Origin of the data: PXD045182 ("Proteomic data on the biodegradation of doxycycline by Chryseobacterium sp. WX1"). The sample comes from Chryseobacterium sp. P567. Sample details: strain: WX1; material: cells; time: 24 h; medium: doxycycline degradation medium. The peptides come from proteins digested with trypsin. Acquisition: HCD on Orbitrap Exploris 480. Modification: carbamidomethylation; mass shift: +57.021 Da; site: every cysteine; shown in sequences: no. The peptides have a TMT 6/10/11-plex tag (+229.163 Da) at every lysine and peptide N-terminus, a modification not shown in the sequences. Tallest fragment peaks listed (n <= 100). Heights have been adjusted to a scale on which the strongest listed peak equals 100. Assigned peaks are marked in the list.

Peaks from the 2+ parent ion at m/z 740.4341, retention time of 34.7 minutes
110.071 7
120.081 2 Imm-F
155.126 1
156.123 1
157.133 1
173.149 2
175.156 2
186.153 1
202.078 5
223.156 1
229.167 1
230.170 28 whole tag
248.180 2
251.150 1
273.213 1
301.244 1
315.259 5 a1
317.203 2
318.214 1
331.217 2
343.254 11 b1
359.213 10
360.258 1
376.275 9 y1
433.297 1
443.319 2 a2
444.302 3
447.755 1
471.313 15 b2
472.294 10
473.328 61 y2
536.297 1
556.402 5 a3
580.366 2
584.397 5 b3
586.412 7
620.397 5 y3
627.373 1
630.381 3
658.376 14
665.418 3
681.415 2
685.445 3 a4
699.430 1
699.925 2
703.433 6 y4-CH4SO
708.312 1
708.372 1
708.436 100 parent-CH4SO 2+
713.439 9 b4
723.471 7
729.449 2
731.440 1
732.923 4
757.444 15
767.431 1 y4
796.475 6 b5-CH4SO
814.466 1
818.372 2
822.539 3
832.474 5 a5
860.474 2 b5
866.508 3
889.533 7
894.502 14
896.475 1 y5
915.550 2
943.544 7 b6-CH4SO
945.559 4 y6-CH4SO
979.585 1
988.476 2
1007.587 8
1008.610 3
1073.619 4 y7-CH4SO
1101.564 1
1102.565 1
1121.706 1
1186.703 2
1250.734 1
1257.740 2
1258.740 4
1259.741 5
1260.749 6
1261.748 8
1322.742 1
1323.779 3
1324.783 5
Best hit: LQIEM(+15.99)FPK, probability 0.99
PTMs: oxidation on M5 | Precursor error: -2.4 ppm | Share of listed intensity explained: 58% | Bond coverage: 7 of 7 | Residues the ladder does not order: none